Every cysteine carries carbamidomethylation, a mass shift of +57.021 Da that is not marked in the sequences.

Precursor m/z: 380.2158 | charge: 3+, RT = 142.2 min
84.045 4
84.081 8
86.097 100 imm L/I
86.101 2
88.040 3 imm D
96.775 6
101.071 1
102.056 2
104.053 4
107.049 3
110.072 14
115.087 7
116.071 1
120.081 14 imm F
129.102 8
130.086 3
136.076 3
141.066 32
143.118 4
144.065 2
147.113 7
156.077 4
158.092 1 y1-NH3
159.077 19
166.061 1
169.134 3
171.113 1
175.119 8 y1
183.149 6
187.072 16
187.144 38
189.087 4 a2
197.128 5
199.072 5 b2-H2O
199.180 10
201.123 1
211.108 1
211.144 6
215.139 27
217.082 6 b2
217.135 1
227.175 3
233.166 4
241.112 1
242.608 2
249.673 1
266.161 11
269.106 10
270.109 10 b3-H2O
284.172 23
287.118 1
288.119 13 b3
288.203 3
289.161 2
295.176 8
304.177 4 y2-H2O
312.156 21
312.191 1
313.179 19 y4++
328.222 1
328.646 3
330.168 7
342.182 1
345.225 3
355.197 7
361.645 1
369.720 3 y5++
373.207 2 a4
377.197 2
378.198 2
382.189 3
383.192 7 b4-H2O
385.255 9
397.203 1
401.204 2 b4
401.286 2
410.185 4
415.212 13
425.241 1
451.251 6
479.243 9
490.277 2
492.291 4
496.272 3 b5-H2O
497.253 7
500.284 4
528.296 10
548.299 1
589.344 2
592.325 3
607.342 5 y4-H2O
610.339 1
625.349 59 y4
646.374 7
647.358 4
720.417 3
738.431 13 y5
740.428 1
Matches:
1. TDAILRFFR	80%
2. another sequence or form	20%
Observed mass: 1137.626 Da

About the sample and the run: Protease: trypsin. Fragmentation was carried out by HCD, with Q Exactive as the instrument.